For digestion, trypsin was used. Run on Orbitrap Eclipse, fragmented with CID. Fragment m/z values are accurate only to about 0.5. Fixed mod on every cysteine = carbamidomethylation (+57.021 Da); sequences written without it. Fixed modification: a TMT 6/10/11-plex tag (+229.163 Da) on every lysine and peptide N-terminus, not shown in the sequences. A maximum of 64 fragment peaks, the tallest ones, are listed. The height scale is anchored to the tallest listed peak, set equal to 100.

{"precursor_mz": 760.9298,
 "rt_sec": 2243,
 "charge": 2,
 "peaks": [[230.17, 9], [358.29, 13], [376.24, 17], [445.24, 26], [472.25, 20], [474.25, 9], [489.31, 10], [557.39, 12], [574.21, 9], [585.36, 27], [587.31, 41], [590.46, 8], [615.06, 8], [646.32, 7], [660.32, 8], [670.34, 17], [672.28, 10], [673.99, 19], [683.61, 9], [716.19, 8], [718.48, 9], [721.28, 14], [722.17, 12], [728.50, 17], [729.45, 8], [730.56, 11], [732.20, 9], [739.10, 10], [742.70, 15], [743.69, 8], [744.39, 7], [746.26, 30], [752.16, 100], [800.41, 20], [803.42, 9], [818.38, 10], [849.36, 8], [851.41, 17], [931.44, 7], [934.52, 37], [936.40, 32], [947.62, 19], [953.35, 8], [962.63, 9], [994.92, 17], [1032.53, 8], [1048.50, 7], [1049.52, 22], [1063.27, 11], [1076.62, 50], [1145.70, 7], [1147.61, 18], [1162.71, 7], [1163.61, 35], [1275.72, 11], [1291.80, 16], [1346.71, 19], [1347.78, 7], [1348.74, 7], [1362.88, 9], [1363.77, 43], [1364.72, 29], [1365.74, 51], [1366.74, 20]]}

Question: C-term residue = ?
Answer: K, lysine.

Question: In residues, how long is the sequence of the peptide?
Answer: Length: 9 residues.

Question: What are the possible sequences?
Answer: ELDSEQTLK
Posterior probability: 99%

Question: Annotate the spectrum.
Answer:
358.29	y1-H2O
376.24	y1
472.25	b2
489.31	y2
587.31	b3
590.46	y3
646.32	a4
718.48	y4
752.16	prec-H2O^2
803.42	b5
931.44	b6
934.52	y6
1032.53	b7 or y7-NH3
1049.52	y7
1162.71	y8

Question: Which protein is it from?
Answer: MAX gene-associated protein (Mga, A2AWL7), residues 1276 to 1284.